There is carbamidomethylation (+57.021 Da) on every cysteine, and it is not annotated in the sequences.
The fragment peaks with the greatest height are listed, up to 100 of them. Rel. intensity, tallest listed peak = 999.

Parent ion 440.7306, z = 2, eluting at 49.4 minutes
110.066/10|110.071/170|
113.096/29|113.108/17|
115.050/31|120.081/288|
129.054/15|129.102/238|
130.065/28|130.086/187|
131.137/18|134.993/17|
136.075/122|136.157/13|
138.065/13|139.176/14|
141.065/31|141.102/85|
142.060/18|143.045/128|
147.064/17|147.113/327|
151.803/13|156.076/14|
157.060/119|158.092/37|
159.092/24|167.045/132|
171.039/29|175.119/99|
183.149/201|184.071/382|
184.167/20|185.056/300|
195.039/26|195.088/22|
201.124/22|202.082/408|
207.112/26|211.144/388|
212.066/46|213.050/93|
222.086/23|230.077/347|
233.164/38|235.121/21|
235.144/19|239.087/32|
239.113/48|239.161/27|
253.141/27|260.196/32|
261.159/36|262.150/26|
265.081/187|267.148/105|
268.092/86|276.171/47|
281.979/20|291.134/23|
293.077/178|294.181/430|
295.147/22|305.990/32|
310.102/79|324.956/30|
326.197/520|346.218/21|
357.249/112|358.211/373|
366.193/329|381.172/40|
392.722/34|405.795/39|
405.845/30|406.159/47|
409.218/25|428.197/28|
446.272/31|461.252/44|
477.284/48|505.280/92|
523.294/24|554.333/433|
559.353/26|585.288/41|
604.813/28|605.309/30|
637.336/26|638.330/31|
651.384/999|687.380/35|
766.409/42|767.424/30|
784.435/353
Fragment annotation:
- y1 +K, 147.113
- y2 +F, 294.181
- y4 +LF, 554.333
- y5 +P, 651.384
- y5^2, 326.197
- y6 +D, 766.409
- b2 +ND, 230.077
- y1-H2O, 129.102
- y1-NH3, 130.086
- y2-H2O, 276.171
- b2-H2O, 212.066
- b2-NH3, 213.050
- b3-NH3, 310.102
- a2, 202.082
- int PL-CO, 183.149
- int PL, 211.144
- int LF-CO, 233.164
- int LF, 261.159
- int PLF, 358.211
- int PLFF, 505.280
- immonium F, 120.081
Candidates, best first:
#1 NDPLFFK, probability 98%
Calculated mass: 879.4491 Da
Precursor error: -2.7 ppm
Intensity explained: 56%
Organism: Homo sapiens

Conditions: Sample organism: Homo sapiens. The digesting enzyme was trypsin. The spectra were recorded with HCD fragmentation.